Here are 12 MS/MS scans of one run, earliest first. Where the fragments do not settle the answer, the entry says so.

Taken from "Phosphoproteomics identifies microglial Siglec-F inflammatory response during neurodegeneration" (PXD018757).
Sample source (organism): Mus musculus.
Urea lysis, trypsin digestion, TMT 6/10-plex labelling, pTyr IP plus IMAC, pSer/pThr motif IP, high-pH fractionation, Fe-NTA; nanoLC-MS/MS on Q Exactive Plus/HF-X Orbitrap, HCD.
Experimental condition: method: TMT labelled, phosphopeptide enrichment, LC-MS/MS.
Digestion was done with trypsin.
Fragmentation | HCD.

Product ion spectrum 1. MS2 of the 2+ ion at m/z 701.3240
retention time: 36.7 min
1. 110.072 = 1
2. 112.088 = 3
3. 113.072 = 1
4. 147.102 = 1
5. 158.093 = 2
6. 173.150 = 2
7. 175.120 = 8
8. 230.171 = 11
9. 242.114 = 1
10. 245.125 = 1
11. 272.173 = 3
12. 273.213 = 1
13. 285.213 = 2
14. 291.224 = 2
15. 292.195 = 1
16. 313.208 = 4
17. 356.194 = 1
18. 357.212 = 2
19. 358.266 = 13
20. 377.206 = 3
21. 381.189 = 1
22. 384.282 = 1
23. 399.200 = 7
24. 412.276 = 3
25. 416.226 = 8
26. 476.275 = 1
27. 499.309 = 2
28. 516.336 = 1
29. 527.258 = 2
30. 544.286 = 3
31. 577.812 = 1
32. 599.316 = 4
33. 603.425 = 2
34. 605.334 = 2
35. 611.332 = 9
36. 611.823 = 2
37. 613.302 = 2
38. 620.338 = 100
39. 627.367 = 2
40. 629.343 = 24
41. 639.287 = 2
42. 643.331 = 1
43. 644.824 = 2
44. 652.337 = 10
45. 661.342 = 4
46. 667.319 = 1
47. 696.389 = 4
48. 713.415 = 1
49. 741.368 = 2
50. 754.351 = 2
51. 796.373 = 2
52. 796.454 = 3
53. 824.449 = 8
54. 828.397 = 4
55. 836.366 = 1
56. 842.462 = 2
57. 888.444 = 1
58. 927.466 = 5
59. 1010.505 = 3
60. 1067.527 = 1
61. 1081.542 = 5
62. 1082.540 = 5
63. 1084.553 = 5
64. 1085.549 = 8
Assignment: [+229.1629]-M[+15.9949]VSQS[+79.9663]QPGSR
Match confidence: high
Alternatives: [+229.1629]-M[+15.9949]VS[+79.9663]QSQPGSR - very low
Matched intensity: 25%; Source protein: CLIP-associating protein 2 (Clasp2, Q8BRT1); Protein positions: 457-466; Neutral mass: 1400.633 Da
Peak annotations, assuming the first:
whole tag 230.171
prec-H3PO4++ 652.337
y1+ 175.120
y4+ 416.226
y4-NH3+ 399.200
y9-H3PO4+ 927.466
y8-H3PO4+ 828.397
b2-CH4SO+ 412.276
immonium R-NH3 112.088
y5+ 544.286
b1+ 377.206
b4-CH4SO+ 627.367
b3-CH4SO+ 499.309
y1-NH3+ 158.093
y7-H3PO4+ 741.368
y5-NH3+ 527.258
y6-H3PO4+ 613.302
b2+ 476.275
y2-NH3+ 245.125
b6-H3PO4+ 888.444

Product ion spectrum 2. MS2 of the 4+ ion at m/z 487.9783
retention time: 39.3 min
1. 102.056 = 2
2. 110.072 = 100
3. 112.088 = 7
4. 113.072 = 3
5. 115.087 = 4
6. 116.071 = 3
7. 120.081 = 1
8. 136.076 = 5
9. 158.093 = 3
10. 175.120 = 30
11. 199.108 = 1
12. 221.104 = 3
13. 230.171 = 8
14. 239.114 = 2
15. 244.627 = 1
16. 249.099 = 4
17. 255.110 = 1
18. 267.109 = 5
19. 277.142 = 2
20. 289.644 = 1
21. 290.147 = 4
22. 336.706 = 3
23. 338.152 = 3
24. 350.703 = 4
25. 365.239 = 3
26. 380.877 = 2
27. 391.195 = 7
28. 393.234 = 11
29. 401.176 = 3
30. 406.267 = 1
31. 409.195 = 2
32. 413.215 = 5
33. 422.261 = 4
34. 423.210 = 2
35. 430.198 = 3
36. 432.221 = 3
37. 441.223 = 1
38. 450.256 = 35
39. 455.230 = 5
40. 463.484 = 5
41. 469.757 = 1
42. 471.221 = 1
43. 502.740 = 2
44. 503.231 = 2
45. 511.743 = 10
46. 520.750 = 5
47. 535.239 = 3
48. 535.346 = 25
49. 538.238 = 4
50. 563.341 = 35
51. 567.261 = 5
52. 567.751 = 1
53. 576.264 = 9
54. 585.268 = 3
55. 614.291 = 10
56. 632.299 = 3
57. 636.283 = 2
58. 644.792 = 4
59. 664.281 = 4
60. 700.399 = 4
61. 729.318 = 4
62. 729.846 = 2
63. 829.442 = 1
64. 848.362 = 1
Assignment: [+229.1629]-YGLHEHRDGS[+79.9663]PTDR
Match confidence: very high
Matched intensity: 83%; Source protein: RELT-like protein 2 (Rell2, Q8BRJ3); Protein positions: 178-191; Neutral mass: 1947.884 Da
Peak annotations:
immonium H 110.072
b3+ 563.341
b2+ 450.256
y1+ 175.120
a3+ 535.346
b1+ 393.234
y9-H3PO4++ 511.743
y6-H3PO4+ 614.291
y10-H3PO4++ 576.264
whole tag 230.171
y3+ 391.195
immonium R-NH3 112.088
prec-H3PO4++++ 463.484
immonium Y 136.076
b8+++ 413.215
int HE 267.109
y2+ 290.147
int HE-H2O 249.099
a2+ 422.261
y7-H3PO4+ 729.318
int EHRD 538.238
y11-H3PO4++ 644.792
b4+ 700.399
b4++ 350.703
b9+++ 432.221
a1+ 365.239
y1-NH3+ 158.093
immonium E 102.056
int EHR 423.210
int HE-CO 239.114
int HRD 409.195
y13-H3PO4++ 729.846
y4-NH3+ 471.221
b5+ 829.442
y4++ 244.627
int PT 199.108

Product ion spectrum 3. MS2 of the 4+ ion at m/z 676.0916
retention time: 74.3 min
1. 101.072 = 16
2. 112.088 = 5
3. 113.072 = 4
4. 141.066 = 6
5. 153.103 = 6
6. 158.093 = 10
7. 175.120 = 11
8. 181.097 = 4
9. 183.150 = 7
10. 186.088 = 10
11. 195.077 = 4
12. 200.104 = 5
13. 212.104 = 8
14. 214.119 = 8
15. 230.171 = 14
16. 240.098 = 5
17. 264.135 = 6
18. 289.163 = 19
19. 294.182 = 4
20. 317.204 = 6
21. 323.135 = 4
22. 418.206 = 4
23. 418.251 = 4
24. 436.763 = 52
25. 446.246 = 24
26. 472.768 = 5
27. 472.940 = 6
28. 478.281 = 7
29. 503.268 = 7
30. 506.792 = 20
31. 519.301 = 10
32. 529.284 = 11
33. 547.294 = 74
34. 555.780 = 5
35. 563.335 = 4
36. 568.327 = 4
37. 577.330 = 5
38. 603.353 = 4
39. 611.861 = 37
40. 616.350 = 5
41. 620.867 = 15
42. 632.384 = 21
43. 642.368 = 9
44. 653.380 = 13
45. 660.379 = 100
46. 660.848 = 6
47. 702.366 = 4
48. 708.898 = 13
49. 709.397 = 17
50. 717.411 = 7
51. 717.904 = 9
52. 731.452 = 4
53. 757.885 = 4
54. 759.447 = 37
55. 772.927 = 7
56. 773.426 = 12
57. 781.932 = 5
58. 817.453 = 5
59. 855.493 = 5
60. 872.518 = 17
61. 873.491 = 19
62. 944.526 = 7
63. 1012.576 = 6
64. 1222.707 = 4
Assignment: [+229.1629]-SETLVNAQQT[+79.9663]PLGT[+79.9663]PK[+229.1629]ENR
Match confidence: very high
Matched intensity: 74%; Source protein: Paralemmin-1 (Palm, Q9Z0P4); Protein positions: 132-150; Neutral mass: 2700.337 Da
Peak annotations:
b4+ 660.379
b3+ 547.294
y5++ 436.763
b5+ 759.447
y9-H3PO4++ 611.861
b2+ 446.246
a4+ 632.384
y7-H3PO4++ 506.792
y2+ 289.163
b6+ 873.491
y5+ 872.518
immonium Q 101.072
whole tag 230.171
b3-H2O+ 529.284
y1+ 175.120
y1-NH3+ 158.093
a3+ 519.301
int NA 186.088
b4-H2O+ 642.368
int VN 214.119
b7+ 944.526
y6-H3PO4++ 478.281
b1+ 317.204
y7-H3PO4+ 1012.576
y9++ 660.848
int AQ 200.104
y7++ 555.780
immonium R-NH3 112.088
a2+ 418.251
y9-H3PO4+ 1222.707
y10-H3PO4++ 702.366
y8-H3PO4++ 563.335
a5+ 731.452
y3+ 418.206

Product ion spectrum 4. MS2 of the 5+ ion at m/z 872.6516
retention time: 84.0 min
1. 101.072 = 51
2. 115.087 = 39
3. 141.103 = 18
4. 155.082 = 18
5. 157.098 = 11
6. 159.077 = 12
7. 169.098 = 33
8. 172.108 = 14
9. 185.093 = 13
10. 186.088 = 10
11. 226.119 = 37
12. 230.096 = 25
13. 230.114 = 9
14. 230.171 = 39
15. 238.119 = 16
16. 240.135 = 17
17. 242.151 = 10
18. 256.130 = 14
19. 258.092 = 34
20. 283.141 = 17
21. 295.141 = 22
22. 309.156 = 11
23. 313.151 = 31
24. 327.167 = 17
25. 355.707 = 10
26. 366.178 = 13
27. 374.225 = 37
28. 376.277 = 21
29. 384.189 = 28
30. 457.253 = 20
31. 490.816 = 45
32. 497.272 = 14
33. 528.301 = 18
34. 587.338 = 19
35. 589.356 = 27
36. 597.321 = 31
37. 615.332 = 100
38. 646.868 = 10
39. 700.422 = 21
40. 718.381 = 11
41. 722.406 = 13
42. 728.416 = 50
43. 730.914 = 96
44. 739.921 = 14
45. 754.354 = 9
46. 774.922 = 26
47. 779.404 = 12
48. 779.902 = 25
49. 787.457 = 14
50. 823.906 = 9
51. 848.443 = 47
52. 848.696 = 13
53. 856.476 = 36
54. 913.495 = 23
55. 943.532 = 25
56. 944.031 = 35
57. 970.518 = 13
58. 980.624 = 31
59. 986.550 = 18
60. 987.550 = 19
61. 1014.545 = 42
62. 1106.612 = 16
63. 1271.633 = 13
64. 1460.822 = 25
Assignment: [+229.1629]-GSPGSIQGTPC[+57.0215]PGTQLGPQPAASPSQLPADQS[+79.9663]PHTLRK[+229.1629]
Match confidence: high
Matched intensity: 83%; Source protein: Rho GTPase-activating protein 44 (Arhgap44, Q5SSM3); Protein positions: 605-642; Neutral mass: 4358.222 Da
Peak annotations:
b5+ 615.332
y11-H3PO4++ 730.914
immonium Q 101.072
b6+ 728.416
y6++ 490.816
b9+ 1014.545
whole tag 230.171
b2+ 374.225
int PQ 226.119
b7+ 856.476
y15-H3PO4++ M+1 944.031
int PC[+57.0215] 258.092
int PA 169.098
int PSQ 313.151
y6+ 980.624
b5-H2O+ 597.321
int QGTP 384.189
y8-H3PO4++ 589.356
y11++ 779.902
y11-H3PO4+ 1460.822
y15-H3PO4++ 943.532
int PC[+57.0215]-CO 230.096
b8+ 913.495
int PSQ-H2O 295.141
a6+ 700.422
y1+ 376.277
a9+ M+1 987.550
a5+ 587.338
int PG 155.082
b4+ 528.301
int PA-CO 141.103
a9+ 986.550
int PAA 240.135
int PAAS 327.167
int GPQ 283.141
int GTP-H2O 238.119
y19-H3PO4++ 1106.612
y12-H3PO4++ 787.457
int PGTQL 497.272
int GTP 256.130
int SP 185.093
b11+ 1271.633
int GT 159.077
int SP-CO 157.098
int IQ 242.151
int QG 186.088
y9-H3PO4++ 646.868
int TQ 230.114

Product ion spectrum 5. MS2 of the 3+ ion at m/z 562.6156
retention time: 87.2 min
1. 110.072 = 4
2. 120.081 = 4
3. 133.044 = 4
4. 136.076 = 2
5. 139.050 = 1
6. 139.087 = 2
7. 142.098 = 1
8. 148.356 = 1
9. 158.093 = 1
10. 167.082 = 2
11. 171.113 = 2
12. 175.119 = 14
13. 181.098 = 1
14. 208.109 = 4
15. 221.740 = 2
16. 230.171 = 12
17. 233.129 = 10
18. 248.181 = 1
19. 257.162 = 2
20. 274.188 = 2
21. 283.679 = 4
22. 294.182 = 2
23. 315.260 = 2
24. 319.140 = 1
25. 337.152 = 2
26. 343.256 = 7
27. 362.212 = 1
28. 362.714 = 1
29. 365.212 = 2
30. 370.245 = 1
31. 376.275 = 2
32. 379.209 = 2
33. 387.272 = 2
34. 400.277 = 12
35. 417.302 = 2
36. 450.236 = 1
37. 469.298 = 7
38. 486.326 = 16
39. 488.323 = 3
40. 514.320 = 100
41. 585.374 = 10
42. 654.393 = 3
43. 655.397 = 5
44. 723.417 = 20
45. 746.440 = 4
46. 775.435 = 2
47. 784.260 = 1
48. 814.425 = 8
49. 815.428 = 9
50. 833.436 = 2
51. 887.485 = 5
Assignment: [+229.1629]-LGNPYC[+57.0215]S[+79.9663]PTLVR
Match confidence: very high
Matched intensity: 65%; Source protein: SH2 domain-containing protein 5 (Sh2d5, Q8JZW5); Protein positions: 231-242; Neutral mass: 1684.825 Da
Peak annotations:
b3+ 514.320
a3+ 486.326
y1+ 175.119
whole tag 230.171
b2+ 400.277
y5+ 585.374
y7-H3PO4+ 814.425
b1+ 343.256
immonium C(cam) 133.044
y6-H3PO4+ 654.393
y4+ 488.323
immonium Y 136.076
y2+ 274.188
y2-NH3+ 257.162
a1+ 315.260
y3+ 387.272
y3-NH3+ 370.245
y1-NH3+ 158.093

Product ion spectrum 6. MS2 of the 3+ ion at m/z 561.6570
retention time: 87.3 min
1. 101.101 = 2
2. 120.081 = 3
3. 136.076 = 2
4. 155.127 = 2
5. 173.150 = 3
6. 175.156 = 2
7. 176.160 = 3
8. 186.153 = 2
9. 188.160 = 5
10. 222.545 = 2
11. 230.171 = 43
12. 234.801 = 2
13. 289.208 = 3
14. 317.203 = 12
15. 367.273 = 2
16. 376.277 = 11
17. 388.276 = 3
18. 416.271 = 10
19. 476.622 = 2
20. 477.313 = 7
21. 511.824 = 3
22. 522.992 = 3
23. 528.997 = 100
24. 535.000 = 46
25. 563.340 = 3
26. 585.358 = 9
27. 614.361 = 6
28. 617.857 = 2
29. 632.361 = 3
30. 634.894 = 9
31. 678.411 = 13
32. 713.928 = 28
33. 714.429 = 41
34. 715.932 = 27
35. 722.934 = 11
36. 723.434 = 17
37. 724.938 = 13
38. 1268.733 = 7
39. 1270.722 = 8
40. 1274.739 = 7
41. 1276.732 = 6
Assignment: [+229.1629]-SVFS[+79.9663]GYK[+229.1629]K[+229.1629]
Match confidence: very high
Matched intensity: 46%; Source protein: [F-actin]-monooxygenase MICAL3 (Mical3, Q8CJ19); Protein positions: 1733-1740; Neutral mass: 1681.949 Da
Peak annotations:
prec-H3PO4+++ 528.997
whole tag 230.171
b1+ 317.203
y1+ 376.277
b2+ 416.271
y7-H3PO4++ 634.894
y6-H3PO4++ 585.358
y4++ 477.313
a2+ 388.276
y5-H3PO4++ 511.824
b3+ 563.340
a1+ 289.208
immonium F 120.081
b4-H3PO4+ 632.361
y2++ 367.273
immonium Y 136.076

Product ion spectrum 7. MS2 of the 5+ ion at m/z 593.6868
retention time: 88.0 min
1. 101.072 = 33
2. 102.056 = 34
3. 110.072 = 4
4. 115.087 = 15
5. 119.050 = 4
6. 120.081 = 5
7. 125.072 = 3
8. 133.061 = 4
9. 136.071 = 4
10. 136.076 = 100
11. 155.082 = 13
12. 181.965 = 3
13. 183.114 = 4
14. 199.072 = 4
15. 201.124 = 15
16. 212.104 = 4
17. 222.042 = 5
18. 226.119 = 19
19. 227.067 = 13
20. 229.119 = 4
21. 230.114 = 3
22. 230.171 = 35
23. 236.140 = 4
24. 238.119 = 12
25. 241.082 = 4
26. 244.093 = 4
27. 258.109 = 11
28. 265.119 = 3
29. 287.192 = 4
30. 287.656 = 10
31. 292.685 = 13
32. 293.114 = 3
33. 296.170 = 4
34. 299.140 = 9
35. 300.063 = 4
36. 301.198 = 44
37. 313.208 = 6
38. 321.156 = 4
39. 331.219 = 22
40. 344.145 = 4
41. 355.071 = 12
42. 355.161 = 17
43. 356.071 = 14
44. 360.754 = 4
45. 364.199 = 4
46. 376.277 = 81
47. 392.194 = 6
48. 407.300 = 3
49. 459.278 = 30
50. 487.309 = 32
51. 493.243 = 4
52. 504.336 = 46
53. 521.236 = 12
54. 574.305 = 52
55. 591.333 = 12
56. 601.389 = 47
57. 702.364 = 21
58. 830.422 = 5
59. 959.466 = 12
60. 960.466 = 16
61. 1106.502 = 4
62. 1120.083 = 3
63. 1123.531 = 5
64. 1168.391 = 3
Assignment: [+229.1629]-TQDQQEY[+79.9663]YVTTPGAEVEDPQK[+229.1629]
Match confidence: very low
Alternatives: [+229.1629]-TQDQQEYYVTT[+79.9663]PGAEVEDPQK[+229.1629] - very low; [+229.1629]-TQDQQEYY[+79.9663]VTTPGAEVEDPQK[+229.1629] - very low; [+229.1629]-TQDQQEYYVT[+79.9663]TPGAEVEDPQK[+229.1629] - very low
Source protein: Ankyrin-2 (Ank2, Q8C8R3); Protein positions: 3708-3728; Neutral mass: 2963.398 Da
Peak annotations, assuming the first:
immonium Y 136.076
y1+ 376.277
b3+ 574.305
y3+ 601.389
y2+ 504.336
y3++ 301.198
whole tag 230.171
immonium E 102.056
immonium Q 101.072
y2-NH3+ 487.309
b2+ 459.278
b1+ 331.219
b4+ 702.364
int PQ 226.119
int PGAE 355.161
int VT 201.124
y3-NH3++ 292.685
int PG 155.082
b6+ 959.466
int QE 258.109
b5+ 830.422
int VT-H2O 183.114
int VED 344.145
int QD 244.093
int EV 229.119
int QE-CO 230.114

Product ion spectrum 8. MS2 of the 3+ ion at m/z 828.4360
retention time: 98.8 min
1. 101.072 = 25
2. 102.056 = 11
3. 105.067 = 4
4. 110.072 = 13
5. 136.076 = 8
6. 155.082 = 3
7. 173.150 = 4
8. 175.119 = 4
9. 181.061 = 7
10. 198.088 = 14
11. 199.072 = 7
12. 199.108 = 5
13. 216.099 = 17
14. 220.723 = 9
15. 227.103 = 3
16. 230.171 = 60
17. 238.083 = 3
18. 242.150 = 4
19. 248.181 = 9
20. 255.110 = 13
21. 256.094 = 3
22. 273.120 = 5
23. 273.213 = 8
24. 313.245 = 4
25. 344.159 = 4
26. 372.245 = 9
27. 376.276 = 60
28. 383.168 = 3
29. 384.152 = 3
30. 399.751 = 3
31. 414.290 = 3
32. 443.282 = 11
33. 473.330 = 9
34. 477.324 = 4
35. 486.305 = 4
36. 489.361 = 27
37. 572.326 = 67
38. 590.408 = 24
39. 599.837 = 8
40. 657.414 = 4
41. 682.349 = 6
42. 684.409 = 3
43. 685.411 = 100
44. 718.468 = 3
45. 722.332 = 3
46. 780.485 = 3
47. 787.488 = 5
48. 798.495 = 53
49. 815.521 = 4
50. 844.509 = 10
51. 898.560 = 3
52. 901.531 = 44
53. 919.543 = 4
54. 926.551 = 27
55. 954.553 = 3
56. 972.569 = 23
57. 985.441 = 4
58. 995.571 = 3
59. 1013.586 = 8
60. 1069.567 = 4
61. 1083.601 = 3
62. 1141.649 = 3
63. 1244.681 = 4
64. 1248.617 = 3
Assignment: [+229.1629]-AAAELLQSQGSQAGGS[+79.9663]QTLK[+229.1629]
Match confidence: very high
Matched intensity: 80%; Source protein: Septin-6 (Septin6, Q9R1T4); Protein positions: 401-420; Neutral mass: 2482.286 Da
Peak annotations:
b5+ 685.411
b4+ 572.326
whole tag 230.171
y1+ 376.276
b6+ 798.495
y7-H3PO4+ 901.531
y2+ 489.361
b7+ 926.551
immonium Q 101.072
y3+ 590.408
y8-H3PO4+ 972.569
int QS 216.099
int QS-H2O 198.088
int SQG-H2O 255.110
b3+ 443.282
immonium E 102.056
y6-H3PO4+ 844.509
b2+ 372.245
b8+ 1013.586
a1+ 273.213
int SQG 273.120
y5-H3PO4+ 787.488
y11-H3PO4+ 1244.681
a5+ 657.414
int QSQ 344.159
int LQ 242.150
a7+ 898.560
b8-H2O+ 995.571
y4+ 718.468
b9+ 1141.649
b6-H2O+ 780.485

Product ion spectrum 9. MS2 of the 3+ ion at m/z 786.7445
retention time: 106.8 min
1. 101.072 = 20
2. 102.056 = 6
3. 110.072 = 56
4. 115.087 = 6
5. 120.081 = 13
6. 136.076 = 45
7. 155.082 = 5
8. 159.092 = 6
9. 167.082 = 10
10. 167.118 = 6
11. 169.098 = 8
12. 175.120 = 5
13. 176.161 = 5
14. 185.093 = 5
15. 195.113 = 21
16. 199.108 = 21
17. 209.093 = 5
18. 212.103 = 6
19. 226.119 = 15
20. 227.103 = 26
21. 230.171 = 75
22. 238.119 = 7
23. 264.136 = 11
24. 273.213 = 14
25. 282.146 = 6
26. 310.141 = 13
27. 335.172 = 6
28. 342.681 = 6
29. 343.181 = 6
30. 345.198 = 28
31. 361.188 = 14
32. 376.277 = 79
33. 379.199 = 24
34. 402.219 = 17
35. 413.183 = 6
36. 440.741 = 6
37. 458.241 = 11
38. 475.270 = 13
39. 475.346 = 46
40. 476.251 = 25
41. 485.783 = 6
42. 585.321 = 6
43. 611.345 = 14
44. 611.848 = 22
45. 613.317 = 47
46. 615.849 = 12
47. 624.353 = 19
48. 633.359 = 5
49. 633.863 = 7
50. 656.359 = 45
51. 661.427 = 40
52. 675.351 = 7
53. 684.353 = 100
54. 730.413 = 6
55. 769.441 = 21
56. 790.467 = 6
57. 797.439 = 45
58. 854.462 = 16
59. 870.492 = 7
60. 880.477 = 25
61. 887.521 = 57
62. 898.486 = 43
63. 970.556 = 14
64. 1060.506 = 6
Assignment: [+229.1629]-DGPNALTPPPTT[+79.9663]PEWVK[+229.1629]
Match confidence: very high
Matched intensity: 65%; Neutral mass: 2357.212 Da
Peak annotations:
b5+ 684.353
y1+ 376.277
whole tag 230.171
y5+ 887.521
b4+ 613.317
y2+ 475.346
b6+ 797.439
a5+ 656.359
b7+ 898.486
y3+ 661.427
b1+ 345.198
int PE 227.103
b7-H2O+ 880.477
a6+ 769.441
int PP 195.113
int TP 199.108
b2+ 402.219
y6-H3PO4+ 970.556
y5-NH3+ 870.492
y9-H3PO4++ M+1 633.863
y4+ 790.467
int PEW 413.183
int PP-CO 167.118
immonium W 159.092
a4+ 585.321
int PN 212.103
y6-H3PO4++ 485.783
immonium E 102.056
int PE-H2O 209.093
y9-H3PO4++ 633.359
int GP 155.082

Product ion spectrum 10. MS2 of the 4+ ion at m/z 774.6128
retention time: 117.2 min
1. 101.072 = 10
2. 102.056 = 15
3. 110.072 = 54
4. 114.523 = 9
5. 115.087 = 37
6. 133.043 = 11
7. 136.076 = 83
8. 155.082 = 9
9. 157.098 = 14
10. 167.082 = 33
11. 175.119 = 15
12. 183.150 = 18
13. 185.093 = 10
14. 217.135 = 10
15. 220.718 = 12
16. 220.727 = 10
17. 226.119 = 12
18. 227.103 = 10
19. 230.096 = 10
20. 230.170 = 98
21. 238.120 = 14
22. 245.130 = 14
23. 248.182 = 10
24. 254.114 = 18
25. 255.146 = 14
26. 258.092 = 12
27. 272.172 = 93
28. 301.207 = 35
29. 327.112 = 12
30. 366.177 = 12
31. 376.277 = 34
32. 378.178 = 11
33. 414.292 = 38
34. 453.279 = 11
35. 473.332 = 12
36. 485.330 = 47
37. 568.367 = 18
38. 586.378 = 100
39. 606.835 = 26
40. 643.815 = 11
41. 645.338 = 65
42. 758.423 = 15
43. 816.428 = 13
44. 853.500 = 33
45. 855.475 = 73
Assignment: [+229.1629]-ALATPST[+79.9663]PPNS[+79.9663]PAQSPC[+57.0215]SSPLPFEPR
Match confidence: very low
Alternatives: [+229.1629]-ALATPST[+79.9663]PPNSPAQS[+79.9663]PC[+57.0215]SSPLPFEPR - very low; [+229.1629]-ALATPS[+79.9663]TPPNS[+79.9663]PAQSPC[+57.0215]SSPLPFEPR - very low; [+229.1629]-ALATPST[+79.9663]PPNSPAQSPC[+57.0215]SS[+79.9663]PLPFEPR - very low
Neutral mass: 3094.422 Da
Peak annotations, assuming the first:
b4+ 586.378
whole tag 230.170
y2+ 272.172
y7+ 855.475
y5+ 645.338
b3+ 485.330
b2+ 414.292
b1+ 301.207
int PS-H2O 167.082
b7-H3PO4+ 853.500
b4-H2O+ 568.367
y1+ 175.119
y6+ 758.423
immonium E 102.056
int PF 245.130
int PS-CO 157.098
y2-NH3+ 255.146
int PC[+57.0215] 258.092
y11++ 643.815
immonium C(cam) 133.043
int EP 227.103
int PF-CO 217.135
int PC[+57.0215]-CO 230.096
int PS 185.093
immonium Q 101.072

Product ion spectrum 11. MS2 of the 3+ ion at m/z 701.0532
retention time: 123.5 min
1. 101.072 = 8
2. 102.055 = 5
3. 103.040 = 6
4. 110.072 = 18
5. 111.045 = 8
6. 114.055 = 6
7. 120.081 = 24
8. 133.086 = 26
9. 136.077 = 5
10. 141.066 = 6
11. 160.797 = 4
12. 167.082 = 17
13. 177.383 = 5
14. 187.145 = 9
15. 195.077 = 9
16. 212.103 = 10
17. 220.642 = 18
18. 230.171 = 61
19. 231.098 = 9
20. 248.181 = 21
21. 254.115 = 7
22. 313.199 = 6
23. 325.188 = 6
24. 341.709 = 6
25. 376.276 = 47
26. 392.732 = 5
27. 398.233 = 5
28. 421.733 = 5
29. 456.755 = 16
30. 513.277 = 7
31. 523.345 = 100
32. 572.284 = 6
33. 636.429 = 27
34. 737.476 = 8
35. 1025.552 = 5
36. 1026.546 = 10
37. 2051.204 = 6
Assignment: [+42.0106]-AAS[+79.9663]PSK[+229.1629]TEIQTIFK[+229.1629]
Match confidence: high
Alternatives: [+42.0106]-AASPS[+79.9663]K[+229.1629]TEIQTIFK[+229.1629] - very low
Matched intensity: 62%; Source protein: ADP-ribosylation factor GTPase-activating protein 2 (Arfgap2, Q99K28); Protein positions: 2-15; Neutral mass: 2100.138 Da
Peak annotations, assuming the first:
y2+ 523.345
whole tag 230.171
y1+ 376.276
y3+ 636.429
immonium F 120.081
b2-H2O+ 167.082
int TE 231.098
y4+ 737.476
immonium Q 101.072
b8-H3PO4++ 513.277
b3-H3PO4+ 254.115
b1+ 114.055
b8-H3PO4+ 1025.552
b6-H3PO4++ 398.233
immonium E 102.055

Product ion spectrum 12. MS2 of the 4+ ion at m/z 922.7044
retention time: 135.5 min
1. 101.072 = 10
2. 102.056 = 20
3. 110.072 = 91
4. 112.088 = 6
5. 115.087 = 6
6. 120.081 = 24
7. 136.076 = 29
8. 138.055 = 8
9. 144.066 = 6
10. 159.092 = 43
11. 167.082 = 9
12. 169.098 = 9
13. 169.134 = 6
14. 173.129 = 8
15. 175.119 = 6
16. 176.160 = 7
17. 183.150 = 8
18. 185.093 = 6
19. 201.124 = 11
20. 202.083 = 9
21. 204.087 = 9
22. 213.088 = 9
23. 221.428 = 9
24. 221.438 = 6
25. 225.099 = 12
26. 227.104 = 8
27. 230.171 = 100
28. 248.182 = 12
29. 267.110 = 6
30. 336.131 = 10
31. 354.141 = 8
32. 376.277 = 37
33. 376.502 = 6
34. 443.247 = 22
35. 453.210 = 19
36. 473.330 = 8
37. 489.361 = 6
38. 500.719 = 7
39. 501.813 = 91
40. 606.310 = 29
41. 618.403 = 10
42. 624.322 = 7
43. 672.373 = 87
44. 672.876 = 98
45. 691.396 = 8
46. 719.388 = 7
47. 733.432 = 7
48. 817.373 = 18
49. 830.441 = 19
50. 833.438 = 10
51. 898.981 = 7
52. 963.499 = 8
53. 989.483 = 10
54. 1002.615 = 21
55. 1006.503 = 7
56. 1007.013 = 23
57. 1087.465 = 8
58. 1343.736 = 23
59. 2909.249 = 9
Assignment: [+229.1629]-SGS[+79.9663]YLNSSINSAWSEHSLDPEDIRDELK[+229.1629]
Match confidence: moderate
Alternatives: [+229.1629]-S[+79.9663]GSYLNSSINSAWSEHSLDPEDIRDELK[+229.1629] - very low
Source protein: Metabotropic glycine receptor (Gpr158, Q8C419); Protein positions: 692-719; Neutral mass: 3686.788 Da
Peak annotations, assuming the first:
whole tag 230.171
y9++ M+1 672.876
immonium H 110.072
y6++ 501.813
y9++ 672.373
immonium W 159.092
y1+ 376.277
b4-H3PO4+ 606.310
immonium Y 136.076
y9+ 1343.736
b3-H3PO4+ 443.247
y6+ 1002.615
immonium E 102.056
int HSLD 453.210
b5+ 817.373
int HS 225.099
int SI 201.124
int SEH-H2O 336.131
y3+ 618.403
b6-H3PO4+ 833.438
int DP 213.088
int NS 202.083
int SEH 354.141
b8-H2O+ 1087.465
int PE 227.104
int SI-CO 173.129
b5-H3PO4+ 719.388
y15++ 1006.503
y4+ 733.432
y2+ 489.361
immonium R-NH3 112.088
int DP-CO 185.093
int EH 267.110